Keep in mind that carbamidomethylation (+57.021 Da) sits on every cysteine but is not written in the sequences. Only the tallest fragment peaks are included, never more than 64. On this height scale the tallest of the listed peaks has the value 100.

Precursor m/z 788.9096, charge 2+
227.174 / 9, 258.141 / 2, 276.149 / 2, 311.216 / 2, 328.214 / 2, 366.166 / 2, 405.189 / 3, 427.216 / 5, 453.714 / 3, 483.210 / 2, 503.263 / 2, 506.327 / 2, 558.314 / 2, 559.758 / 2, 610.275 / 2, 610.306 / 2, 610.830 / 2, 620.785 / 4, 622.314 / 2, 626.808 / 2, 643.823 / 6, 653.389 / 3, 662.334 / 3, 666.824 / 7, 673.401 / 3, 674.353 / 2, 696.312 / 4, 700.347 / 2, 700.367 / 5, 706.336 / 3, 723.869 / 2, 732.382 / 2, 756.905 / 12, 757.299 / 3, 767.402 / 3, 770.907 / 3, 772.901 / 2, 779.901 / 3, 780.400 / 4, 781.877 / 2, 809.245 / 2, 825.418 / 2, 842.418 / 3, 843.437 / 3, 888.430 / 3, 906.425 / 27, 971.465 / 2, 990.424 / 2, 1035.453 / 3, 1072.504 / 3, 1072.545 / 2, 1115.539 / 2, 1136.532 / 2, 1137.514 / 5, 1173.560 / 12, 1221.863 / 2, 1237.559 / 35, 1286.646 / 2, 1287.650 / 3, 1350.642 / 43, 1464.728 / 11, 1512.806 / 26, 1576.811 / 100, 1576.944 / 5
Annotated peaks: 662.334 y_5; 405.189 y_6++; 906.425 y_7; 453.714 y_7++; 1035.453 y_8; 1237.559 y_10; 1350.642 y_11; 227.174 b_2; 258.141 y_2-H2O; 842.418 y_7-CH4SO; 971.465 y_8-CH4SO; 559.758 y_9-H2O++; 1173.560 y_10-CH4SO; 610.275 y_10-H2O++; 1286.646 y_11-CH4SO; 666.824 y_11-H2O++; 653.389 b_6-H2O; 756.905 prec-CH4SO++; 779.901 prec-H2O++; 780.400 prec-NH3++; 1576.811 prec; 1287.650 y_11-CH4SO 13C
Sequence: IILTTEPM[Oxidation]KEEEK [99%]
Mods: oxidation on M8 | Elemental formula: C68H117N15O25S | Monoisotopic mass: 1575.8066 Da | Precursor error: -1.2 ppm | Bonds covered: 6 of 12 | Residues the ladder does not order: K9-K13

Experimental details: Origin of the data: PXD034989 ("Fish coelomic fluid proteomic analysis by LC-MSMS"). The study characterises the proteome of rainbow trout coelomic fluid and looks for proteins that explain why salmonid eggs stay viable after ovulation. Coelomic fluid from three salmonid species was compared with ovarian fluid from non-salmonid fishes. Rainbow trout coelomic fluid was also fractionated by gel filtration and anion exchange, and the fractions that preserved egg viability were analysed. The sample was digested using trypsin. Instrument: timsTOF Pro.